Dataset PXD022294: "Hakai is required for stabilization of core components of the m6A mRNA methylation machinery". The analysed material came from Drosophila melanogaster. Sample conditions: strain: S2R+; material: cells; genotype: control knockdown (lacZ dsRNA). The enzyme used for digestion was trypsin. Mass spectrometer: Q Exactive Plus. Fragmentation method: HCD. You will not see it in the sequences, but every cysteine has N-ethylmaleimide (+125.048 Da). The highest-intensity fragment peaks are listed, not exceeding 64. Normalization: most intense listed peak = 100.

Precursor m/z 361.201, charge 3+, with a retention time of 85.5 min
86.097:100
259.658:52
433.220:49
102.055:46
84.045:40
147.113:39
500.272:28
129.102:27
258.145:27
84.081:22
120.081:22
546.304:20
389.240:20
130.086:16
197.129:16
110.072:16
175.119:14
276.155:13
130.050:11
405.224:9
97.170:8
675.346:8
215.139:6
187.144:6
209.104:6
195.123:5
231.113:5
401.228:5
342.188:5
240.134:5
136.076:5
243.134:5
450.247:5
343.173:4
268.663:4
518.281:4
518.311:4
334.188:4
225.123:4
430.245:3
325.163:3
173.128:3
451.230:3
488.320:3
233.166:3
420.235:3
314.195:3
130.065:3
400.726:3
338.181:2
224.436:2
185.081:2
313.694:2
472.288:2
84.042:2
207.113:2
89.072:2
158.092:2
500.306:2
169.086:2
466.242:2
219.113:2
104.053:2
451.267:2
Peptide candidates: {"ELHALELEK": "confident"}
Mods: none | Calculated monoisotopic mass: 1080.5815 Da | Matched intensity: 68% | Backbone bonds with an ion: 6 of 8 | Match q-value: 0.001 | Protein: Golgin-245 (Golgin245, Q9W1R3) | Location: 677-685 | Organism: Drosophila melanogaster
Peak labels: 84.045: imm. E-H2O, 84.081: imm. K-NH3, 86.097: imm. L/I, 102.055: a1, 110.072: imm. H, 129.102: y1-H2O, 130.086: y1-NH3, 147.113: y1, 195.123: y3++, 209.104: internal HA, 215.139: a2, 225.123: b2-H2O, 243.134: b2, 258.145: y2-H2O, 276.155: y2, 338.181: b6-H2O++, 389.240: y3, 420.235: y7++, 433.220: b4-H2O, 451.230: b4, 500.272: y4-H2O, 518.281: y4, 546.304: b5-H2O, 675.346: b6-H2O